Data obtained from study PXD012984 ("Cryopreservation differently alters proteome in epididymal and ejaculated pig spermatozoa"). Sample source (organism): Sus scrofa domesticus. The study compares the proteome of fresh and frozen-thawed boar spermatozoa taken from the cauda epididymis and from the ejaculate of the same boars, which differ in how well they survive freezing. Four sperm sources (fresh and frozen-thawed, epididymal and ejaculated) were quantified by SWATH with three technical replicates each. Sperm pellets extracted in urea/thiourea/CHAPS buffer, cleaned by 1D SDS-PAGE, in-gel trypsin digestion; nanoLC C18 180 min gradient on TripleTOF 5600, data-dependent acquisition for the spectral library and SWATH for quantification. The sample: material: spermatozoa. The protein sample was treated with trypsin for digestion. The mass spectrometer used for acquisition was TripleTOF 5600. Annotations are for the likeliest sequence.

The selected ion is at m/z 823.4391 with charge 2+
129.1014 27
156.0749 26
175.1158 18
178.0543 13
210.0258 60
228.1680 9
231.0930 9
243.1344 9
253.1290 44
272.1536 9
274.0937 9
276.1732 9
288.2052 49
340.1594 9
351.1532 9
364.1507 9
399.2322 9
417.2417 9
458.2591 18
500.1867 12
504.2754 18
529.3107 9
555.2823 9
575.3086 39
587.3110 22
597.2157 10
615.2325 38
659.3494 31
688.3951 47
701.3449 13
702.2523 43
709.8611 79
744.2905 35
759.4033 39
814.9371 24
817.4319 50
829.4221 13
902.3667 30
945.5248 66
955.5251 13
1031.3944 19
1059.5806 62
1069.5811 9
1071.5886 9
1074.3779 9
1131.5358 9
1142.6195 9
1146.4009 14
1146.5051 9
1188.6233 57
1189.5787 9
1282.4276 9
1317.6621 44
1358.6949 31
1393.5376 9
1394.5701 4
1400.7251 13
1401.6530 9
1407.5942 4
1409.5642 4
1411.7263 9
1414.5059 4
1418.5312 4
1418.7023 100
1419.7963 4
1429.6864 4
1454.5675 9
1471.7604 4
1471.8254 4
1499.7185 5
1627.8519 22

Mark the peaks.
- y1, 175.1158
- y2, 288.2052
- y3, 417.2417
- y4, 504.2754
- y5, 575.3086
- y6, 688.3951
- y7, 817.4319
- y8, 945.5248
- y9, 1059.5806
- y10, 1188.6233
- y11, 1317.6621
- y12, 1418.7023
- y12^2, 709.8611
- y13^2, 759.4033
- b2, 228.1680
- b4, 458.2591
- b5, 587.3110
- b6, 701.3449
- b9, 1071.5886
- b10, 1142.6195
- b12, 1358.6949
- b13, 1471.7604
- y3-H2O, 399.2322
- y12-H2O, 1400.7251
- precursor-NH3^2, 814.9371
- int. EL, 243.1344

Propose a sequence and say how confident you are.
KVTEENKELASELR - 0.99